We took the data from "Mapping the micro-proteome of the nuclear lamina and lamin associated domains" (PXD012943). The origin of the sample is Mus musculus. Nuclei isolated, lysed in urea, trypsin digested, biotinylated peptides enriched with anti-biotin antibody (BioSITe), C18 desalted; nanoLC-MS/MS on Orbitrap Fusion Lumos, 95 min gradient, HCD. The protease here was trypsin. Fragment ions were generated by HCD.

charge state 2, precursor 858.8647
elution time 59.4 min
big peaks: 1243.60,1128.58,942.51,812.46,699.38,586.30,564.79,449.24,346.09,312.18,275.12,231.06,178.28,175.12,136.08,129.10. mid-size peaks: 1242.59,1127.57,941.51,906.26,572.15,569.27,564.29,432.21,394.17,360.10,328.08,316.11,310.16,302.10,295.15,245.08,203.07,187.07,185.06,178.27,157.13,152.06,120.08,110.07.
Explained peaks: 175.12 y1, 312.18 y2, 449.24 y3, 586.30 y4, 699.38 y5, 812.46 y6, 941.51 y7, 1127.57 y9, 564.29 y9++, 1242.59 y10, 231.06 b2, 346.09 b3, 295.15 y2-NH3, 432.21 y3-NH3, 569.27 y4-NH3, 328.08 b3-H2O, 572.15 b5-H2O, 203.07 a2, 187.07 int GE, 245.08 int DE, 275.12 int HH, 302.10 int EDG, 316.11 int GEE, 360.10 int DDE, 110.07 Imm-H
Proposed peptide: DDDEDGEELLHHHR - 0.99
Calculated monoisotopic mass: 1715.7136 Da
Intensity explained: 69%
Bond coverage: 11 of 13
Termini: one end was not made by the enzyme